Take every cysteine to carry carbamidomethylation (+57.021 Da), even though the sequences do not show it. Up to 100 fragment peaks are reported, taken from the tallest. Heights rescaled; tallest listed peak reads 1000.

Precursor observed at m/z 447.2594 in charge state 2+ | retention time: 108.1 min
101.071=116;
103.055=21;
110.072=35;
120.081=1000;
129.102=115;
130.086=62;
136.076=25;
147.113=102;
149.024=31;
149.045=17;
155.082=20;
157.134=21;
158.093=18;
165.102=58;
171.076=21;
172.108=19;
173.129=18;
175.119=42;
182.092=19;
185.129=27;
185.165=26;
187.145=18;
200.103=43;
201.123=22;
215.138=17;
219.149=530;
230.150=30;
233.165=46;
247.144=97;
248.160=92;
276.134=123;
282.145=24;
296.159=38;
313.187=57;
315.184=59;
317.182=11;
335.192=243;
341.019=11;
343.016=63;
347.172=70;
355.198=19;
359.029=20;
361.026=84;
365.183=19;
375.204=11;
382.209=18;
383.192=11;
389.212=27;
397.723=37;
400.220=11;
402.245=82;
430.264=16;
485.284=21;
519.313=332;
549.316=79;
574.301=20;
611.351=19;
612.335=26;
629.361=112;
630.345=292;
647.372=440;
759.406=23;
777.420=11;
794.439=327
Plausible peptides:
1) VFQALSTK | very high
PTMs: none
Molecular formula: C41H68N10O12
Calculated monoisotopic mass: 892.5018 Da
Error: +2.7 ppm
Backbone bonds with an ion: 6 of 7
From protein: Calpain-9 (CAPN9, O14815)
Position in protein: 664-671
Neutral mass: 892.504 Da
Peak labels:
147.113	y1
248.160	y2
335.192	y3
519.313	y5
647.372	y6
794.439	y7
397.723	y7^2+
247.144	b2
375.204	b3
129.102	y1-H2O
130.086	y1-NH3
230.150	y2-H2O
317.182	y3-H2O
430.264	y4-H2O
629.361	y6-H2O
630.345	y6-NH3
315.184	y6-H2O^2+
777.420	y7-NH3
389.212	y7-NH3^2+
219.149	a2
157.134	internal AL-CO
172.108	internal QA-CO
173.129	internal LS-CO
185.129	internal AL
200.103	internal QA
201.123	internal LS
276.134	internal FQ
313.187	internal QAL
347.172	internal FQA
400.220	internal QALS
101.071	Imm-Q
120.081	Imm-F

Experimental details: In terms of species, the sample is from Homo sapiens. Proteins were digested with trypsin. Fragmentation was carried out by HCD.